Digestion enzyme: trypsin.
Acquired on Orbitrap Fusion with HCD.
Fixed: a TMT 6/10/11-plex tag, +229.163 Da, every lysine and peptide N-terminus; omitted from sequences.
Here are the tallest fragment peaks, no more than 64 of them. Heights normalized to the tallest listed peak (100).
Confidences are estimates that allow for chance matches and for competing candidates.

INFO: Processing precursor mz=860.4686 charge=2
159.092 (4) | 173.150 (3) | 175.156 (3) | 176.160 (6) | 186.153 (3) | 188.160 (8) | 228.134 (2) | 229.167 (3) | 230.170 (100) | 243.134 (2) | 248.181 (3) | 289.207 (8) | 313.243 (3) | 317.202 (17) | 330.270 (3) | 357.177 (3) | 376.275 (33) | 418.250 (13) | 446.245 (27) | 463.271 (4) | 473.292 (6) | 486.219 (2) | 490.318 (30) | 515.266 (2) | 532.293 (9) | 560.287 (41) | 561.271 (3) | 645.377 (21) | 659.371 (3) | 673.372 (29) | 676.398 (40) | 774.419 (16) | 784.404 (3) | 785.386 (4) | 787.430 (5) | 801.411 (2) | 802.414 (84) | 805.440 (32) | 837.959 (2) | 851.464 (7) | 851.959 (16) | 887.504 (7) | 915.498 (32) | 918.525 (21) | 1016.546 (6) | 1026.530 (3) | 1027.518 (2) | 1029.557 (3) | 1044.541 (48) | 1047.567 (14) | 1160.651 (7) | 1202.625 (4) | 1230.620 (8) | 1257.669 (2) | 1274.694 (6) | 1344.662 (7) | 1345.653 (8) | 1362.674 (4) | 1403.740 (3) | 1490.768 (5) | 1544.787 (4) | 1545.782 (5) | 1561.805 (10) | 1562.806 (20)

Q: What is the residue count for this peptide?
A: 10 residues.

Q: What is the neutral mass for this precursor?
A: M = (m/z − 1.00728) × 2 = 1718.923 Da.

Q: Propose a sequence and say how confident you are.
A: SENLEIEWNK (prob. 99%)

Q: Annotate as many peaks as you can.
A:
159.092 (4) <W immonium> | 173.150 (3) <n/a> | 175.156 (3) <n/a> | 176.160 (6) <n/a> | 186.153 (3) <n/a> | 188.160 (8) <n/a> | 228.134 (2) <internal-NL> | 229.167 (3) <n/a> | 230.170 (100) <cleaved tag> | 243.134 (2) <internal-LE> | 248.181 (3) <n/a> | 289.207 (8) <a1> | 313.243 (3) <n/a> | 317.202 (17) <b1> | 330.270 (3) <n/a> | 357.177 (3) <internal-ENL> | 376.275 (33) <y1> | 418.250 (13) <a2> | 446.245 (27) <b2> | 463.271 (4) <n/a> | 473.292 (6) <y2-NH3> | 486.219 (2) <internal-ENLE> | 490.318 (30) <y2> | 515.266 (2) <n/a> | 532.293 (9) <a3> | 560.287 (41) <b3> | 561.271 (3) <n/a> | 645.377 (21) <a4> | 659.371 (3) <y3-NH3> | 673.372 (29) <b4> | 676.398 (40) <y3> | 774.419 (16) <a5> | 784.404 (3) <b5-H2O> | 785.386 (4) <b5-NH3> | 787.430 (5) <y4-H2O> | 801.411 (2) <n/a> | 802.414 (84) <b5> | 805.440 (32) <y4> | 837.959 (2) <n/a> | 851.464 (7) <precursor-H2O^2+> | 851.959 (16) <precursor-NH3^2+> | 887.504 (7) <a6> | 915.498 (32) <b6> | 918.525 (21) <y5> | 1016.546 (6) <a7> | 1026.530 (3) <b7-H2O> | 1027.518 (2) <b7-NH3> | 1029.557 (3) <y6-H2O> | 1044.541 (48) <b7> | 1047.567 (14) <y6> | 1160.651 (7) <y7> | 1202.625 (4) <a8> | 1230.620 (8) <b8> | 1257.669 (2) <y8-NH3> | 1274.694 (6) <y8> | 1344.662 (7) <b9> | 1345.653 (8) <n/a> | 1362.674 (4) <n/a> | 1403.740 (3) <y9> | 1490.768 (5) <n/a> | 1544.787 (4) <n/a> | 1545.782 (5) <n/a> | 1561.805 (10) <n/a> | 1562.806 (20) <n/a>

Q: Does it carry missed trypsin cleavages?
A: None present.